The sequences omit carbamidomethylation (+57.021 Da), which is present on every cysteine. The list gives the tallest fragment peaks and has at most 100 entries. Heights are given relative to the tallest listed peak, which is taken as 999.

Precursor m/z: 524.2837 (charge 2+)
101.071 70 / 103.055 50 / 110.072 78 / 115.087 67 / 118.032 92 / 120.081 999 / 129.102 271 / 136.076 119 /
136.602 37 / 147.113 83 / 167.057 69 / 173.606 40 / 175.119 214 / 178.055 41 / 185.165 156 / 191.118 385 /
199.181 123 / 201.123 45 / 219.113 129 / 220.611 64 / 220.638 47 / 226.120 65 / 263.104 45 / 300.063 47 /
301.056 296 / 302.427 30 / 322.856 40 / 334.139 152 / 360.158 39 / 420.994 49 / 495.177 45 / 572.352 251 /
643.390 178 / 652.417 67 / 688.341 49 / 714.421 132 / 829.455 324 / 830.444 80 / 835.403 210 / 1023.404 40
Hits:
* AFDAAGLQVR | almost certain, 99%
Elemental formula: C46H74N14O14 | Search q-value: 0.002
Fragment assignments:
- 101.071: immonium Q
- 120.081: immonium F
- 175.119: y1
- 191.118: a2
- 219.113: b2
- 263.104: internal-FD
- 334.139: b3
- 572.352: y5
- 643.390: y6
- 714.421: y7
- 829.455: y8

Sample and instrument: The peptides result from digestion with trypsin. Spectra were acquired on Orbitrap Fusion. Fragment peaks have been charge-reduced to 1+ wherever their charge could be determined.